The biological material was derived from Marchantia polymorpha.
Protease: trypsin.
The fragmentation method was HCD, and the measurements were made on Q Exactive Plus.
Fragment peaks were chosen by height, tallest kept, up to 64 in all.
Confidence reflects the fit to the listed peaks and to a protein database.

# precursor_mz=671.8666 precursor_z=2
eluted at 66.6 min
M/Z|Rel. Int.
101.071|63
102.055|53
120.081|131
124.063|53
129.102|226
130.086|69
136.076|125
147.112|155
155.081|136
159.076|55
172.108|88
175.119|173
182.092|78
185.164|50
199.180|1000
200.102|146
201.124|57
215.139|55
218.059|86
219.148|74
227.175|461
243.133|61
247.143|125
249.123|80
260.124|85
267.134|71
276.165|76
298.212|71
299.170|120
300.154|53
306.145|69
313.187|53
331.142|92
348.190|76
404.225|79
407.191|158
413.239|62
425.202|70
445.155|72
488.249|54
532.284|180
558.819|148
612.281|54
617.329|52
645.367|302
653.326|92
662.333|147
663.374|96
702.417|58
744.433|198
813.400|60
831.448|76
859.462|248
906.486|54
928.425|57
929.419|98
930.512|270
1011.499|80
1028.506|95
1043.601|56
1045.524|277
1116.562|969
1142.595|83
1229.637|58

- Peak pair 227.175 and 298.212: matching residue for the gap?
  The spacing of 71.037 matches alanine (A), whose residue mass is 71.037.

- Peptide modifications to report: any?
  None.

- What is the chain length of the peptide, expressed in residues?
  Number of residues: 12.

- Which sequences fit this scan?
  LIADADVLQQTR
Confidence: 0.90

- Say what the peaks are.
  {"175.119": "y1", "276.165": "y2", "404.225": "y3", "532.284": "y4", "645.367": "y5", "744.433": "y6", "859.462": "y7", "1045.524": "y9", "1116.562": "y10", "1229.637": "y11", "227.175": "b2", "298.212": "b3", "413.239": "b4", "1028.506": "y9-NH3", "199.180": "a2", "300.154": "IAD internal", "101.071": "Q immonium"}

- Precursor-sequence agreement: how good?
  theoretical_mz=671.8699; error=-4.9 ppm.

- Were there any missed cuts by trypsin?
  No, none.

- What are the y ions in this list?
  y1, y2, y3, y4, y5, y6, y7, y9, y10 and y11.